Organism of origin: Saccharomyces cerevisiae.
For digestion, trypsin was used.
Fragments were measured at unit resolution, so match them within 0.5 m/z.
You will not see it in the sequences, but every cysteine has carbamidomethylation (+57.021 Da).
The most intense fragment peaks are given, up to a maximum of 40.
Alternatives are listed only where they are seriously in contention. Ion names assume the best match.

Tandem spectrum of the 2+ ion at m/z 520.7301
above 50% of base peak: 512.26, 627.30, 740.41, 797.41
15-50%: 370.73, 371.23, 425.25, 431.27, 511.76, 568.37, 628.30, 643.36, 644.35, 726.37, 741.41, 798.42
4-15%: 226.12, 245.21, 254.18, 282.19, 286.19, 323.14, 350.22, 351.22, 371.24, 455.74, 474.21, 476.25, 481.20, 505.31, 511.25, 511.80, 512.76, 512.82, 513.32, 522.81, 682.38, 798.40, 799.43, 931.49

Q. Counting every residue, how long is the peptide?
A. 9 residues in total.

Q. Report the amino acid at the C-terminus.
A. K (lysine).

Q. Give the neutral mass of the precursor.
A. From (m/z − 1.00728) × 2 we get 1039.446 Da.

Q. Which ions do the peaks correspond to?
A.
  226.12 b2-H2O
  245.21 y2-NH3
  425.25 y3
  511.25 b5-H2O
  511.76 p-H2O²⁺
  512.26 y4
  627.30 y5
  628.30 y5 isotope
  726.37 y6
  797.41 y7
  798.40 y7 isotope

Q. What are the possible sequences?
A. QDAVDSYDK
Confidence in the match: confident